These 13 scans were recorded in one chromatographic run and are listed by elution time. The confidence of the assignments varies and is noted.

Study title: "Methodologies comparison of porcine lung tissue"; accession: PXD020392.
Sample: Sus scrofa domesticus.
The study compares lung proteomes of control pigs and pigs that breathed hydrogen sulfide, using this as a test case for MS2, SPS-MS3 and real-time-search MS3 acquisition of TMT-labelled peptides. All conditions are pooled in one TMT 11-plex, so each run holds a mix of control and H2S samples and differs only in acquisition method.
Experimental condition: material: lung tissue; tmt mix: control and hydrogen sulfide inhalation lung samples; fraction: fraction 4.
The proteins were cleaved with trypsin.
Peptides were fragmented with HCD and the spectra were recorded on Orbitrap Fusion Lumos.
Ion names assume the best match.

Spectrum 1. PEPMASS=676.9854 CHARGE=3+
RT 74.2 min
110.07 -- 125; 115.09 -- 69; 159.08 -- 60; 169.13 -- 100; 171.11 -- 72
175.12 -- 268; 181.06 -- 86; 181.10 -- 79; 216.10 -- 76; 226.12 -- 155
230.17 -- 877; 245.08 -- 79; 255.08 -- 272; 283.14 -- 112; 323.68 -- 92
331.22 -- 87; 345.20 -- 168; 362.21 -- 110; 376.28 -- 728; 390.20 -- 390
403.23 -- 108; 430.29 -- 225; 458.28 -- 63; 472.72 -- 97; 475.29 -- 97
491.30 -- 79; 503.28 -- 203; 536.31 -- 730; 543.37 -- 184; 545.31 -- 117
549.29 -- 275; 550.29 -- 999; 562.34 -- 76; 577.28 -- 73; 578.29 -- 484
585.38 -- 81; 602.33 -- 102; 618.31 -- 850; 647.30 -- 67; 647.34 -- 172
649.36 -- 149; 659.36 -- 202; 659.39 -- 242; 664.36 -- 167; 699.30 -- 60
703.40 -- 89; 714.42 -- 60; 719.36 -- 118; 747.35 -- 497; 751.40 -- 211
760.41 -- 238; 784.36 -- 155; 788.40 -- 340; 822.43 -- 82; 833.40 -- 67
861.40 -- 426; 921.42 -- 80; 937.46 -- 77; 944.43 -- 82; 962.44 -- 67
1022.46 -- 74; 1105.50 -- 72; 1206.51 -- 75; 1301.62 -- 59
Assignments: 376.28 -> y1 +K[TMT6plex], 536.31 -> y2 +C[Carbamidomethyl], 664.36 -> y3 +Q, 751.40 -> y4 +S, 822.43 -> y5 +A, 937.46 -> y6 +D, 390.20 -> b1 +[TMT6plex]-C[Carbamidomethyl], 503.28 -> b2 +L, 618.31 -> b3 +D, 747.35 -> b4 +E, 861.40 -> b5 +N, 962.44 -> b6 +T, 1206.51 -> b8 +ED, 647.34 -> y3-17, 944.43 -> b6-18, 362.21 -> a1, 475.29 -> a2, 719.36 -> a4, 833.40 -> a5, 230.17 -> cleaved tag
ID: [TMT6plex]-C[Carbamidomethyl]LDENTEDASQC[Carbamidomethyl]K[TMT6plex] with an M+1 precursor
Confidence in the match: almost certain

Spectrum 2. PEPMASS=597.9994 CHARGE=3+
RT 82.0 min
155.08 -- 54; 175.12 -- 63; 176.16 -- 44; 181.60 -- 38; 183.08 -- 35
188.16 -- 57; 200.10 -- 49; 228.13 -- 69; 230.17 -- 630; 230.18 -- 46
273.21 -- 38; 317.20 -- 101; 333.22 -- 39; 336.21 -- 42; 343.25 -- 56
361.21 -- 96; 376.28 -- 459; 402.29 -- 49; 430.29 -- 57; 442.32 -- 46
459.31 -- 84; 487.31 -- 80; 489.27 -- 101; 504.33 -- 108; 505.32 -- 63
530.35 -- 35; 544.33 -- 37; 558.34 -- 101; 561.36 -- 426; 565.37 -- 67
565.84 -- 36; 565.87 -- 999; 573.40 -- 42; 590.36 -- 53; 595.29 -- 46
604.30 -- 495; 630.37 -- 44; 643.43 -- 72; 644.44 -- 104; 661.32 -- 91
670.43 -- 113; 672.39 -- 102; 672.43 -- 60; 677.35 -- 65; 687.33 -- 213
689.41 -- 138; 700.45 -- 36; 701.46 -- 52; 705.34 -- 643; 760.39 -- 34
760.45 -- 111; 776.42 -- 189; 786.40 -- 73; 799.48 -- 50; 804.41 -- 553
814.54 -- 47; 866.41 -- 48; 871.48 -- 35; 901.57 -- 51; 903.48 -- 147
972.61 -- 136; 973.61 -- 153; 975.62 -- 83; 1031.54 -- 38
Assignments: 376.28 -> y1 +K[TMT6plex], 504.33 -> y2 +Q, 561.36 -> y3 +G, 689.41 -> y4 +Q, 760.45 -> y5 +A, 361.21 -> b1 +[TMT6plex]-M, 489.27 -> b2 +Q, 604.30 -> b3 +D, 705.34 -> b4 +T, 804.41 -> b5 +V, 903.48 -> b6 +V, 1031.54 -> b7 +Q, 487.31 -> y2-17, 544.33 -> y3-17, 672.39 -> y4-17, 871.48 -> y6-17, 687.33 -> b4-18, 786.40 -> b5-18, 333.22 -> a1, 677.35 -> a4, 776.42 -> a5, 200.10 -> QA internal, 228.13 -> VQ internal, 230.17 -> cleaved tag
ID: [TMT6plex]-MQDTVVQAQGQK[TMT6plex] with an M+1 precursor
Confidence in the match: almost certain

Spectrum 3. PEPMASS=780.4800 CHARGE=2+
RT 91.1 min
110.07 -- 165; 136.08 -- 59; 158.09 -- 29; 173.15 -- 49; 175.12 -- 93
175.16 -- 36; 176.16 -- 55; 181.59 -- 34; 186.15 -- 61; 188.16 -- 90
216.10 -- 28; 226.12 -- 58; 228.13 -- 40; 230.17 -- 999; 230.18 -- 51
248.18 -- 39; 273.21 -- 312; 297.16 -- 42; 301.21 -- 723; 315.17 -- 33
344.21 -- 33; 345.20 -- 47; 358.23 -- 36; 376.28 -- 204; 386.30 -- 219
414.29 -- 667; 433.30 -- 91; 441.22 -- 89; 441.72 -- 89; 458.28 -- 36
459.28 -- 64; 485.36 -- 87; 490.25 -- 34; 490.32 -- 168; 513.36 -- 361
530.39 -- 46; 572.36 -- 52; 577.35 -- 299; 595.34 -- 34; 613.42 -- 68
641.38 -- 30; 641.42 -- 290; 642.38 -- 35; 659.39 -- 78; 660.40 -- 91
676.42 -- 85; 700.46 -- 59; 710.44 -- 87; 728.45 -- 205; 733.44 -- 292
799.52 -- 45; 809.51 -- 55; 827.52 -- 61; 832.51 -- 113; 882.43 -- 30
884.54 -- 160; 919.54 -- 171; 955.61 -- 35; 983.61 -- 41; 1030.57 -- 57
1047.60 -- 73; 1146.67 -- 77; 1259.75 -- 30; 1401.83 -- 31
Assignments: 376.28 -> y1 +K[TMT6plex], 433.30 -> y2 +G, 490.32 -> y3 +G, 577.35 -> y4 +S, 676.42 -> y5 +V, 733.44 -> y6 +G, 832.51 -> y7 +V, 919.54 -> y8 +S, 1047.60 -> y9 +Q, 1146.67 -> y10 +V, 1259.75 -> y11 +I, 301.21 -> b1 +[TMT6plex]-A, 414.29 -> b2 +I, 513.36 -> b3 +V, 641.42 -> b4 +Q, 728.45 -> b5 +S, 827.52 -> b6 +V, 884.54 -> b7 +G, 983.61 -> b8 +V, 659.39 -> y5-17, 1030.57 -> y9-17, 710.44 -> b5-18, 809.51 -> b6-18, 273.21 -> a1, 386.30 -> a2, 485.36 -> a3, 613.42 -> a4, 700.46 -> a5, 799.52 -> a6, 955.61 -> a8, 216.10 -> QS internal, 228.13 -> VQ internal, 297.16 -> VQS-18 internal, 315.17 -> VQS internal, 230.17 -> cleaved tag
ID: [TMT6plex]-AIVQSVGVSGGK[TMT6plex]
Confidence in the match: almost certain

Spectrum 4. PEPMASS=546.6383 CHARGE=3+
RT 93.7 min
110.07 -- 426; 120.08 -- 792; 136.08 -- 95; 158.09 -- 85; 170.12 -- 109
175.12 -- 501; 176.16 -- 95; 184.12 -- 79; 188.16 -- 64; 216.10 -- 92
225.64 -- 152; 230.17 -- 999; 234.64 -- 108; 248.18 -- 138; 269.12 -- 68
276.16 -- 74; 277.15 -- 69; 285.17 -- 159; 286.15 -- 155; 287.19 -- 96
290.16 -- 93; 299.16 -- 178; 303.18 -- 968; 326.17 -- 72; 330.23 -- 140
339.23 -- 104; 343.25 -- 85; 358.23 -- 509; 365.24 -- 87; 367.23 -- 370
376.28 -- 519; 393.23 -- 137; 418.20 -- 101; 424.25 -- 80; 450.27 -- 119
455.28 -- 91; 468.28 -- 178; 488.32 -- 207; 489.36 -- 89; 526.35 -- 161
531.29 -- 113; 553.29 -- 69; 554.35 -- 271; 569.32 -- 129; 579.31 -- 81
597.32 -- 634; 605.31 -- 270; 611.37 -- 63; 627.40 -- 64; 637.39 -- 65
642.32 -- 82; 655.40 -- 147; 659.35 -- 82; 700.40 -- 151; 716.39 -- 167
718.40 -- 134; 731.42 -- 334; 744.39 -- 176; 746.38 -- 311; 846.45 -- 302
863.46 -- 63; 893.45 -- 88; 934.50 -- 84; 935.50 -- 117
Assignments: 175.12 -> y1 +R, 731.42 -> y6, 846.45 -> y7 +N[Deamidated], 287.19 -> b1 +[TMT6plex]-G, 358.23 -> b2 +A, 455.28 -> b3 +P, 554.35 -> b4 +V, 655.40 -> b5 +T, 158.09 -> y1-17, 637.39 -> b5-18, 330.23 -> a2, 526.35 -> a4, 627.40 -> a5, 110.07 -> immonium H, 230.17 -> cleaved tag
ID: [TMT6plex]-GAPVTHN[Deamidated]GC[Carbamidomethyl]LLLR
Confidence in the match: almost certain

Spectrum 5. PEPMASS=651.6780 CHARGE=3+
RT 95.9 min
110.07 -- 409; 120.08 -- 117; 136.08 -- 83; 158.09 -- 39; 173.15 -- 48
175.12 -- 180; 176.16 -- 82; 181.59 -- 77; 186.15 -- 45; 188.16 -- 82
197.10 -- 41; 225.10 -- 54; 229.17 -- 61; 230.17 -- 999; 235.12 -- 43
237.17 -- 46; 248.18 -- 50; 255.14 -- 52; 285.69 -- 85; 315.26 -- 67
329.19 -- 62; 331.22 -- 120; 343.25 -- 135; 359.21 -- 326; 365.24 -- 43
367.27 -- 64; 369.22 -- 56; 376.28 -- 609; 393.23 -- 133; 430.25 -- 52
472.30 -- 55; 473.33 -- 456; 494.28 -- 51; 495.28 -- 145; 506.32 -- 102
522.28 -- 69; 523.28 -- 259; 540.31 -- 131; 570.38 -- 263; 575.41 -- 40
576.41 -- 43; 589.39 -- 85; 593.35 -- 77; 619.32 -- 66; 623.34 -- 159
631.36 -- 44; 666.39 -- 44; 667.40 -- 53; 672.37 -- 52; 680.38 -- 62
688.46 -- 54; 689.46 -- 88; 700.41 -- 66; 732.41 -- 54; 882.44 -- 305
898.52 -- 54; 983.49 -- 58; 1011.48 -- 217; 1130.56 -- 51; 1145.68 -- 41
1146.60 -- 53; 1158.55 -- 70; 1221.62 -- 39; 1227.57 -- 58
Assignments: 376.28 -> y1 +K[TMT6plex], 473.33 -> y2 +P, 237.17 -> y2^2, 570.38 -> y3 +P, 285.69 -> y3^2, 393.23 -> b1 +[TMT6plex]-Y, 506.32 -> b2 +L, 593.35 -> b3 +S, 680.38 -> b4 +S, 882.44 -> b6 +SD, 1011.48 -> b7 +E, 1158.55 -> b8 +F, 1227.57 -> b9-18, 365.24 -> a1, 983.49 -> a7, 1130.56 -> a8, 197.10 -> SH-28 internal, 225.10 -> SH internal, 235.12 -> HP internal, 110.07 -> immonium H, 120.08 -> immonium F, 136.08 -> immonium Y, 230.17 -> cleaved tag
ID: [TMT6plex]-YLSSSDEFSHPPK[TMT6plex] with an M+1 precursor
Confidence in the match: almost certain

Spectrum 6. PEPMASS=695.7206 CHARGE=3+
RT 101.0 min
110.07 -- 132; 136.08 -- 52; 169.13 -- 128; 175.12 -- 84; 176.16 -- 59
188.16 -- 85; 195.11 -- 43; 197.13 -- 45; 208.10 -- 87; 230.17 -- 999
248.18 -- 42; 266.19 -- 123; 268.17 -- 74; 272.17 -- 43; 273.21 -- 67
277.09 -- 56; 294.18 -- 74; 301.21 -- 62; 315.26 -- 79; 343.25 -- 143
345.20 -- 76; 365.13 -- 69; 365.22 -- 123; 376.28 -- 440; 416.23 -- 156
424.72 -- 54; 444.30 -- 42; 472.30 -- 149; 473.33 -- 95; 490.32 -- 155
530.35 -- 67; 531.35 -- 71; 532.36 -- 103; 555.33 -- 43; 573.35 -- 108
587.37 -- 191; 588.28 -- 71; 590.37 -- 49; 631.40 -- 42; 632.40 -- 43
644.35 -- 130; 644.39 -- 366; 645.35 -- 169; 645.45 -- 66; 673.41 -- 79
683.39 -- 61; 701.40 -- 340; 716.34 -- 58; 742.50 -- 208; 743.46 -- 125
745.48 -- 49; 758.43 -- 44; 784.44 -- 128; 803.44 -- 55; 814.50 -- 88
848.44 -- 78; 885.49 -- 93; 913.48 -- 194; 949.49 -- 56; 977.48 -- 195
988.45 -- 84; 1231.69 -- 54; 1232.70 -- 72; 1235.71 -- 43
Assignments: 376.28 -> y1 +K[TMT6plex], 490.32 -> y2 +N, 587.37 -> y3 +P, 644.39 -> y4 +G, 743.46 -> y5 +V, 814.50 -> y6 +A, 343.25 -> b1 +[TMT6plex]-I, 472.30 -> b2 +E, 573.35 -> b3 +T, 701.40 -> b4 +Q, 848.44 -> b5 +M[Oxidation], 977.48 -> b6 +E, 555.33 -> b3-18, 683.39 -> b4-18, 784.44 -> b5-64, 913.48 -> b6-64, 315.26 -> a1, 444.30 -> a2, 673.41 -> a4, 949.49 -> a6, 268.17 -> PVA internal, 294.18 -> PPV internal, 365.22 -> PPVA internal, 230.17 -> cleaved tag
ID: [TMT6plex]-IETQM[Oxidation]EPPVAVGPNK[TMT6plex] with an M+1 precursor
Confidence in the match: almost certain

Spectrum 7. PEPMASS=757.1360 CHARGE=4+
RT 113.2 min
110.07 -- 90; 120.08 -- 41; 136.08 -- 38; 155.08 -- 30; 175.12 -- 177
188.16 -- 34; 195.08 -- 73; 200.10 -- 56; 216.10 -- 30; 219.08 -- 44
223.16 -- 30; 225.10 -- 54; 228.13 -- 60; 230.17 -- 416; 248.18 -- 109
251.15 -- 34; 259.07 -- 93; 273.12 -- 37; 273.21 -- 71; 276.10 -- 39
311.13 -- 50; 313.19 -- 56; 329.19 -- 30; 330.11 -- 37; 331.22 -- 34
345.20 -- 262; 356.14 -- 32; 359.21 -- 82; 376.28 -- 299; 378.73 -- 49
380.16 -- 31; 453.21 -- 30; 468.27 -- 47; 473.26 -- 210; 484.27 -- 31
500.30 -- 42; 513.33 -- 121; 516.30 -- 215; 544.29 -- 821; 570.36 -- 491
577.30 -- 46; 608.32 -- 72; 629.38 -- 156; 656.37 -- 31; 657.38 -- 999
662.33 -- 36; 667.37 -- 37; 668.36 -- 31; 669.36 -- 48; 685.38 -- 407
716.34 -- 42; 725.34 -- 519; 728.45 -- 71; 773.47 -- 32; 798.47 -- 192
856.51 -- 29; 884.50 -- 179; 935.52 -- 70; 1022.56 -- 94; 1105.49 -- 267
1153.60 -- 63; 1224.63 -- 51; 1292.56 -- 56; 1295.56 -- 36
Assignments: 376.28 -> y1 +K[TMT6plex], 513.33 -> y2 +H, 570.36 -> y3 +G, 685.38 -> y4 +N[Deamidated], 798.47 -> y5 +L, 935.52 -> y6 +H, 468.27 -> y6^2, 1022.56 -> y7 +S, 1153.60 -> y8 +M, 577.30 -> y8^2, 1224.63 -> y9 +A, 669.36 -> y10^2 +L, 359.21 -> b1 +[TMT6plex]-E, 473.26 -> b2 +N, 544.29 -> b3 +A, 657.38 -> b4 +L, 884.50 -> b6 +VQ, 667.37 -> y4-18, 668.36 -> y4-17, 331.22 -> a1, 516.30 -> a3, 629.38 -> a4, 856.51 -> a6, 200.10 -> QA internal, 216.10 -> SQ internal, 219.08 -> M[Oxidation]A internal, 223.16 -> HL-28 internal, 225.10 -> SH internal, 228.13 -> VQ internal, 251.15 -> HL internal, 273.12 -> GSQ internal, 276.10 -> QM[Oxidation] internal, 313.19 -> AQL internal, 356.14 -> MSH internal, 453.21 -> SHLN[Deamidated] internal, 110.07 -> immonium H, 230.17 -> cleaved tag
ID: [TMT6plex]-ENALVQM[Oxidation]ADGSQAQLAMSHLN[Deamidated]GHK[TMT6plex]
Confidence in the match: almost certain

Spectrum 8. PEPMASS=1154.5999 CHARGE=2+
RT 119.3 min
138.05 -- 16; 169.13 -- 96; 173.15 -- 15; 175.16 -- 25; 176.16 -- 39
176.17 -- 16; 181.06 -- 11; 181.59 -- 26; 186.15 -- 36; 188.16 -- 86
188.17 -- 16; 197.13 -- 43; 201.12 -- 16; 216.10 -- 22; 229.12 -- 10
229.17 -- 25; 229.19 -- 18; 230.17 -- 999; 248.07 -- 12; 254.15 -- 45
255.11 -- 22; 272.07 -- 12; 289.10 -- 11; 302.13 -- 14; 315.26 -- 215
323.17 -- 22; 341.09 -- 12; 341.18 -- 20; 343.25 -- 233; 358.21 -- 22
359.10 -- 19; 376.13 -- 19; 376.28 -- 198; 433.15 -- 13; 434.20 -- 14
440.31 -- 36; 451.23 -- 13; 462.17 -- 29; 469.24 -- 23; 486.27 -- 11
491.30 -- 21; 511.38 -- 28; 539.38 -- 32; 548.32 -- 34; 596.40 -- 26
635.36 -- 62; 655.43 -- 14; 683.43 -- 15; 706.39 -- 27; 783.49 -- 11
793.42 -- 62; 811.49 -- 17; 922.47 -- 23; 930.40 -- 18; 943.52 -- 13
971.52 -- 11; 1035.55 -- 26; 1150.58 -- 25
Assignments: 376.28 -> y1 +K[TMT6plex], 491.30 -> y2 +D, 548.32 -> y3 +G, 635.36 -> y4 +S, 706.39 -> y5 +A, 793.42 -> y6 +S, 922.47 -> y7 +E, 1035.55 -> y8 +L, 1150.58 -> y9 +D, 343.25 -> b1 +[TMT6plex]-L, 440.31 -> b2 +P, 539.38 -> b3 +V, 596.40 -> b4 +G, 683.43 -> b5 +S, 811.49 -> b6 +Q, 971.52 -> b7 +C[Carbamidomethyl], 315.26 -> a1, 511.38 -> a3, 655.43 -> a5, 783.49 -> a6, 943.52 -> a7, 216.10 -> ASG internal, 254.15 -> PVG internal, 302.13 -> SVD internal, 341.18 -> PVGS internal, 376.13 -> SQC[Carbamidomethyl] internal, 433.15 -> GSQC[Carbamidomethyl] internal, 462.17 -> C[Carbamidomethyl]SVD internal, 469.24 -> PVGSQ internal, 230.17 -> cleaved tag
ID: [TMT6plex]-LPVGSQC[Carbamidomethyl]SVDLESASGDK[TMT6plex] with an M+1 precursor
Confidence in the match: almost certain

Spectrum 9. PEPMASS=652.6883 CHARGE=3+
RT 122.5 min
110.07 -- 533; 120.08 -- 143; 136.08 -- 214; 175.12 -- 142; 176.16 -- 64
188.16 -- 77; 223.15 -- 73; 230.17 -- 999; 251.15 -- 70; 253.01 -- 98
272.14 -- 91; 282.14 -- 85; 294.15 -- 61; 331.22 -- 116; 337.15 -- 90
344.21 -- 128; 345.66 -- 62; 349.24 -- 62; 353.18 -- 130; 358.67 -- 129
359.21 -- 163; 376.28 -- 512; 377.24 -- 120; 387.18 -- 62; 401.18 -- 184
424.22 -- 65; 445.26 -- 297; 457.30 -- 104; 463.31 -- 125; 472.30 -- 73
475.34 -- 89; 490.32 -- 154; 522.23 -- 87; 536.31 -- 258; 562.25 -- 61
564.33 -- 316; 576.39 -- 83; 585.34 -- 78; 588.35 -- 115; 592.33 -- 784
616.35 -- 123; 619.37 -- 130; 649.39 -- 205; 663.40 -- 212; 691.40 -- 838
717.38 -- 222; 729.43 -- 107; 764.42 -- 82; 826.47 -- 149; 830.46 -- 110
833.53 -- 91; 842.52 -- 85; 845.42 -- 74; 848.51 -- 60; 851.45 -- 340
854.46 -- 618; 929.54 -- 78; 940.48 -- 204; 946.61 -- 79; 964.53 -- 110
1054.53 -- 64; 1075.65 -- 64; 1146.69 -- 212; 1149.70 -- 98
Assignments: 376.28 -> y1 +K[TMT6plex], 536.31 -> y2 +C[Carbamidomethyl], 649.39 -> y3 +L, 764.42 -> y4 +D, 851.45 -> y5 +S, 964.53 -> y6 +L, 331.22 -> b1 +[TMT6plex]-T, 445.26 -> b2 +N, 592.33 -> b3 +F, 691.40 -> b4 +V, 854.46 -> b5 +Y, 564.33 -> a3, 663.40 -> a4, 826.47 -> a5, 223.15 -> HL-28 internal, 251.15 -> HL internal, 110.07 -> immonium H, 120.08 -> immonium F, 136.08 -> immonium Y, 230.17 -> cleaved tag
ID: [TMT6plex]-TNFVYHLSDLC[Carbamidomethyl]K[TMT6plex] with an M+1 precursor
Confidence in the match: almost certain

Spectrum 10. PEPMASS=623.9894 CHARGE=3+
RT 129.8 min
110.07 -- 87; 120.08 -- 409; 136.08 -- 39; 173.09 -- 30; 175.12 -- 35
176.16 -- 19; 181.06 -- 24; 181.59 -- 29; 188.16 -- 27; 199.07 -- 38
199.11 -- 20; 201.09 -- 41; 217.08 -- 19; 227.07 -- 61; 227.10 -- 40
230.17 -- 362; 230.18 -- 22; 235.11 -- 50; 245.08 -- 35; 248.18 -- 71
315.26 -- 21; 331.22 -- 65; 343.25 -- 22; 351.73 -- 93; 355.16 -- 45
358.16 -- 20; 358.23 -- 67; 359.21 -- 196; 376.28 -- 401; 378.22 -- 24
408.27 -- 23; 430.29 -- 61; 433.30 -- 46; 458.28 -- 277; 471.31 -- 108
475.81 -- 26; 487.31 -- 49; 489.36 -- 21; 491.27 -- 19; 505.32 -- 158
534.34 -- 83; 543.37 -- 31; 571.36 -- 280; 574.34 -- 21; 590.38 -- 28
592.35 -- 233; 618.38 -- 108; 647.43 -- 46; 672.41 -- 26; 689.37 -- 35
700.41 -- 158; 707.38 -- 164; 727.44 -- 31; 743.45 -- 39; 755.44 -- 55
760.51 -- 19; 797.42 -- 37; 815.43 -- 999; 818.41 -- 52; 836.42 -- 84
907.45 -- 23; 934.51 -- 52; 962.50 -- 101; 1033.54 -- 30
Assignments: 376.28 -> y1 +K[TMT6plex], 505.32 -> y2 +E, 592.35 -> y3 +S, 707.38 -> y4 +D, 836.42 -> y5 +E, 907.45 -> y6 +A, 359.21 -> b1 +[TMT6plex]-E, 458.28 -> b2 +V, 571.36 -> b3 +L, 700.41 -> b4 +E, 815.43 -> b5 +D, 962.50 -> b6 +F, 1033.54 -> b7 +A, 487.31 -> y2-18, 574.34 -> y3-18, 689.37 -> y4-18, 818.41 -> y5-18, 797.42 -> b5-18, 331.22 -> a1, 430.29 -> a2, 543.37 -> a3, 672.41 -> a4, 934.51 -> a6, 173.09 -> AE-28 internal, 199.07 -> SE-18 internal, 201.09 -> AE internal, 217.08 -> SE internal, 227.07 -> ED-18 internal, 245.08 -> ED internal, 358.16 -> LED internal, 120.08 -> immonium F, 230.17 -> cleaved tag
ID: [TMT6plex]-EVLEDFAEDSEK[TMT6plex] with an M+1 precursor
Confidence in the match: almost certain

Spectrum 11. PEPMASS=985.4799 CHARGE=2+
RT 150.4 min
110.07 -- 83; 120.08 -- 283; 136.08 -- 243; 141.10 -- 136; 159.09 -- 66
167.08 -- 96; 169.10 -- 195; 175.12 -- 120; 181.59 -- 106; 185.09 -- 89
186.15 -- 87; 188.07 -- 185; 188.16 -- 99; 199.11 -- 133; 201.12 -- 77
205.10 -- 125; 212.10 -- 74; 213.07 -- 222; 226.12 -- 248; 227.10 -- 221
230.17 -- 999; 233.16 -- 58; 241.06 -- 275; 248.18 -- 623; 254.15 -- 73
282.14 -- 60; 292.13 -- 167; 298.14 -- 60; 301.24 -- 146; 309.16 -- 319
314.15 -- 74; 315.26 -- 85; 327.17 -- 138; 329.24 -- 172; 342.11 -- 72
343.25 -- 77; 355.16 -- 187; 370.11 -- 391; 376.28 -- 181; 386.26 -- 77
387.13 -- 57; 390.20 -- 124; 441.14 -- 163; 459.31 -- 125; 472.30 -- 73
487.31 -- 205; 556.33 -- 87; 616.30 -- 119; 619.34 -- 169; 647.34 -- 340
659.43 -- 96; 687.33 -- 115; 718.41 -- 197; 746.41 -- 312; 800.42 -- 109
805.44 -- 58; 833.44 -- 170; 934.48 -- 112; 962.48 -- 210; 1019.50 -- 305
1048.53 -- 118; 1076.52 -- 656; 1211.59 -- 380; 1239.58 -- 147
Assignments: 205.10 -> y1 +W, 292.13 -> y2 +S, 329.24 -> b1 +[TMT6plex]-V, 386.26 -> b2 +G, 487.31 -> b3 +T, 647.34 -> b4 +C[Carbamidomethyl], 746.41 -> b5 +V, 833.44 -> b6 +S, 962.48 -> b7 +E, 1019.50 -> b8 +G, 1076.52 -> b9 +G, 1239.58 -> b10 +Y, 301.24 -> a1, 459.31 -> a3, 619.34 -> a4, 718.41 -> a5, 805.44 -> a6, 934.48 -> a7, 1048.53 -> a9, 1211.59 -> a10, 226.12 -> PAG internal, 327.17 -> PAGT internal, 136.08 -> immonium Y, 159.09 -> immonium W, 230.17 -> cleaved tag
ID: [TMT6plex]-VGTC[Carbamidomethyl]VSEGGYPAGTLSW
Confidence in the match: almost certain

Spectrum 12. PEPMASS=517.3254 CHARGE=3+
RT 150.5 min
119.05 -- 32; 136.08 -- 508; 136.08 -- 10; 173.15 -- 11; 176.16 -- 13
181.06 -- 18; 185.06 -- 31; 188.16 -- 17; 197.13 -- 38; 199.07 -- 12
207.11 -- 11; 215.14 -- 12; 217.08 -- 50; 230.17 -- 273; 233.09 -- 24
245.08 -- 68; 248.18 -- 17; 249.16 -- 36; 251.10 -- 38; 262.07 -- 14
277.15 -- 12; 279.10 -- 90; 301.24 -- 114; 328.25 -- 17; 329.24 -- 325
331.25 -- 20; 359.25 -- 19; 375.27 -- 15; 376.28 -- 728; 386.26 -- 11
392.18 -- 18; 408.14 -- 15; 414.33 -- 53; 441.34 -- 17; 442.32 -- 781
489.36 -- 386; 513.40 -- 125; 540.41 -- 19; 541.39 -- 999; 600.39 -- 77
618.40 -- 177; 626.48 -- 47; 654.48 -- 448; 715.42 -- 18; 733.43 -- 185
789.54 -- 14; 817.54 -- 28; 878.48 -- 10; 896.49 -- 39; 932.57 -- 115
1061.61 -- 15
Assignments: 376.28 -> y1 +K[TMT6plex], 489.36 -> y2 +L, 618.40 -> y3 +E, 733.43 -> y4 +D, 896.49 -> y5 +Y, 329.24 -> b1 +[TMT6plex]-V, 442.32 -> b2 +L, 541.39 -> b3 +V, 654.48 -> b4 +L, 817.54 -> b5 +Y, 932.57 -> b6 +D, 1061.61 -> b7 +E, 359.25 -> y1-17, 600.39 -> y3-18, 715.42 -> y4-18, 878.48 -> y5-18, 301.24 -> a1, 414.33 -> a2, 513.40 -> a3, 626.48 -> a4, 789.54 -> a5, 217.08 -> DE-28 internal, 245.08 -> DE internal, 249.16 -> LY-28 internal, 251.10 -> YD-28 internal, 277.15 -> LY internal, 279.10 -> YD internal, 392.18 -> LYD internal, 408.14 -> YDE internal, 136.08 -> immonium Y, 230.17 -> cleaved tag
ID: [TMT6plex]-VLVLYDELK[TMT6plex]
Confidence in the match: more likely than not
Competing matches: [TMT6plex]-VLVLYDEIK[TMT6plex], less likely

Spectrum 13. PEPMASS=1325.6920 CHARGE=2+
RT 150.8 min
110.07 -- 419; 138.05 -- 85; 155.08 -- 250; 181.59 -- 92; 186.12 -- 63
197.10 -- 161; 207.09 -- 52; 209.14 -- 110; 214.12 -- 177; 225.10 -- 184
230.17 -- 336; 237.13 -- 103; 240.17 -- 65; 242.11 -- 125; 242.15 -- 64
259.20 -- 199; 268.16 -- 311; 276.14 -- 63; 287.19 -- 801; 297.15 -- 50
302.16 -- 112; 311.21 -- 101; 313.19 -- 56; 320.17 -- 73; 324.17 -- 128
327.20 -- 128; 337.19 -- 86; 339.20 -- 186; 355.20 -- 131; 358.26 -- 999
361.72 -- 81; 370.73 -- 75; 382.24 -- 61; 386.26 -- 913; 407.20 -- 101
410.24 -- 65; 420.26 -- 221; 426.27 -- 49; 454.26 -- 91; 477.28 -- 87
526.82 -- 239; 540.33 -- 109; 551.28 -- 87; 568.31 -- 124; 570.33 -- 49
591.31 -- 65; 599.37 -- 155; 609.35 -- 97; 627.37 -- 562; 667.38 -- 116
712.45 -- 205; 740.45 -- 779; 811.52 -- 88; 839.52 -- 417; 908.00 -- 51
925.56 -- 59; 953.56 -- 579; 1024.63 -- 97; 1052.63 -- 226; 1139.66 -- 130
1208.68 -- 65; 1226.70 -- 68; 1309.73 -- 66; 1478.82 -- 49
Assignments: 591.31 -> y6, 287.19 -> b1 +[TMT6plex]-G, 386.26 -> b2 +V, 540.33 -> b4 +PG, 627.37 -> b5 +S, 740.45 -> b6 +I, 839.52 -> b7 +V, 953.56 -> b8 +N, 1052.63 -> b9 +V, 1139.66 -> b10 +S, 1226.70 -> b11 +S, 609.35 -> b5-18, 1208.68 -> b11-18, 1309.73 -> b12-64, 259.20 -> a1, 358.26 -> a2, 599.37 -> a5, 712.45 -> a6, 811.52 -> a7, 925.56 -> a8, 1024.63 -> a9, 155.08 -> PG internal, 186.12 -> VN-28 internal, 197.10 -> SH-28 internal, 207.09 -> SH-18 internal, 209.14 -> HV-28 internal, 214.12 -> VN internal, 225.10 -> SH internal, 237.13 -> HV internal, 242.11 -> PGS internal, 242.15 -> GLA internal, 268.16 -> PGL internal, 313.19 -> VNV internal, 324.17 -> VSH internal, 327.20 -> IVN internal, 339.20 -> PGLA internal, 355.20 -> PGSI internal, 410.24 -> PGLAA internal, 426.27 -> IVNV internal, 454.26 -> PGSIV internal, 568.31 -> PGSIVN internal, 110.07 -> immonium H, 230.17 -> cleaved tag
ID: [TMT6plex]-GVPGSIVNVSSM[Oxidation]VSHVTYPGLAAY
Confidence in the match: more likely than not
Competing matches: [TMT6plex]-GVPGSIVNVSSMVSHVTYP[Oxidation]GLAAY, less likely